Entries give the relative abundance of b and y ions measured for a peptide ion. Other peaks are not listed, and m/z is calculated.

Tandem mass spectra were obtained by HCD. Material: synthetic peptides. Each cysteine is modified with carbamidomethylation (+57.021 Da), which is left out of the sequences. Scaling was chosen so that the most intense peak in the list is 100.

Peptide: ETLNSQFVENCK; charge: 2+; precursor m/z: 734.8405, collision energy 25
(147.113 9%) y1,(231.098 26%) b2,(307.143 31%) y2,(344.182 8%) b3,(421.186 54%) y3,(458.225 13%) b4
(462.716 2%) y7++,(506.232 2%) y8++,(545.257 9%) b5,(550.229 98%) y4,(563.253 9%) y9++,(619.795 28%) y10++
(649.297 69%) y5,(670.319 5%) y11++,(673.315 7%) b6,(796.366 100%) y6,(820.384 7%) b7,(919.452 5%) b8
(924.424 37%) y7,(1011.456 75%) y8,(1048.495 3%) b9,(1125.499 62%) y9,(1162.537 1%) b10,(1238.583 18%) y10
(1322.568 1%) b11,(1339.631 1%) y11

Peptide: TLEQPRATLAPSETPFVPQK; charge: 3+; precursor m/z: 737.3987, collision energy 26
(147.113 5%) y1,(215.139 19%) b2,(275.171 1%) y2,(344.182 5%) b3,(358.211 16%) y6++,(372.224 55%) y3
(408.734 4%) y7++,(449.243 4%) b8++,(471.293 4%) y4,(472.240 5%) b4,(505.785 12%) b9++,(541.304 18%) b10++
(565.298 89%) y10++,(589.830 5%) b11++,(600.817 11%) y11++,(618.361 3%) y5,(633.346 1%) b12++,(697.867 4%) b13++
(715.414 54%) y6,(725.394 1%) b6,(743.401 1%) y14++,(748.391 10%) b14++,(796.431 4%) b7,(816.461 18%) y7
(869.978 16%) y16++,(897.479 7%) b8,(919.986 4%) b17++,(934.007 7%) y17++,(945.504 11%) y8,(998.529 36%) y18++
(1010.563 20%) b9,(1032.536 14%) y9,(1032.542 14%) b19++,(1081.600 100%) b10,(1129.589 43%) y10,(1200.626 3%) y11
(1394.727 3%) b13,(1495.775 5%) b14

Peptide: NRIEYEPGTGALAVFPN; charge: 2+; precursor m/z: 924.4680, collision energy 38
(133.061 7%) y1,(230.114 100%) y2,(271.151 3%) b2,(377.182 16%) y3,(384.235 1%) b3,(480.233 1%) b8++
(513.278 9%) b4,(530.757 3%) b9++,(559.267 7%) b10++,(594.786 6%) b11++,(651.328 1%) b12++,(676.341 4%) b5
(686.846 1%) b13++,(736.381 1%) b14++,(805.384 29%) b6,(902.437 1%) b7,(959.458 2%) b8,(1060.506 2%) b9
(1117.527 4%) b10,(1188.564 15%) b11,(1301.648 2%) b12,(1372.686 7%) b13,(1471.754 4%) b14,(1618.822 3%) b15